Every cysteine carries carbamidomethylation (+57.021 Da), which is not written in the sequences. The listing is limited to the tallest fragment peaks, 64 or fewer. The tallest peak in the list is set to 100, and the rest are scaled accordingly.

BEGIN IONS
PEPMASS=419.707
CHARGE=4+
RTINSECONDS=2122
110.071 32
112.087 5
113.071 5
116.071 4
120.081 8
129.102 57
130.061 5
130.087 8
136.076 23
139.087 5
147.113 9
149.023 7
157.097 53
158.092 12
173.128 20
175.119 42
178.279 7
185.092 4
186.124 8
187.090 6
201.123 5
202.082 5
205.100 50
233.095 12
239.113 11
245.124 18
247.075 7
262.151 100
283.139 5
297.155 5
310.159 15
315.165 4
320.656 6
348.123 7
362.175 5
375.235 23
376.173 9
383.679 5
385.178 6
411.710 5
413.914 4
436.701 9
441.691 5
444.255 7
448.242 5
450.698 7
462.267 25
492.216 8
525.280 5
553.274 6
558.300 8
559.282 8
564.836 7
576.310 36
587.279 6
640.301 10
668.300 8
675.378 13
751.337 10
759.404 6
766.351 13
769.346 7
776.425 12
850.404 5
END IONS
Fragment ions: {"y1": 175.119, "y2": 262.151, "y3": 375.235, "y4": 462.267, "y5": 576.310, "y6": 675.378, "y7": 776.425, "b2": 233.095, "b3": 348.123, "b8^2": 450.698, "y1-NH3": 158.092, "y2-NH3": 245.124, "y4-H2O": 444.255, "y5-H2O": 558.300, "y5-NH3": 559.282, "y7-NH3": 759.404, "y8-H2O^2": 448.242, "b8-H2O^2": 441.691, "b9-H2O^2": 492.216, "a2": 205.100, "internal TV-CO": 173.128, "internal GK": 186.124, "internal TV": 201.123, "internal NS": 202.082, "internal TH": 239.113, "internal MD": 247.075, "internal GKE-H2O": 297.155, "internal GKE": 315.165, "imm. H": 110.071, "imm. R-NH3": 112.087}
Sequence: TMDGKETHTVNSLSR
Conf.: 99%
Elemental formula: C67H114N22O26S | Intensity explained: 59% | Bond coverage: 9 of 14 | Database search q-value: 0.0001 | Measured neutral mass: 1674.799 Da | Order taken from the database: T1-M2, G4-H8

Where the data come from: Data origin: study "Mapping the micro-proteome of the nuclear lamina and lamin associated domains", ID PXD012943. Species of origin: Mus musculus. The digesting enzyme was trypsin. Fragmentation was carried out by HCD, with LTQ Orbitrap as the instrument.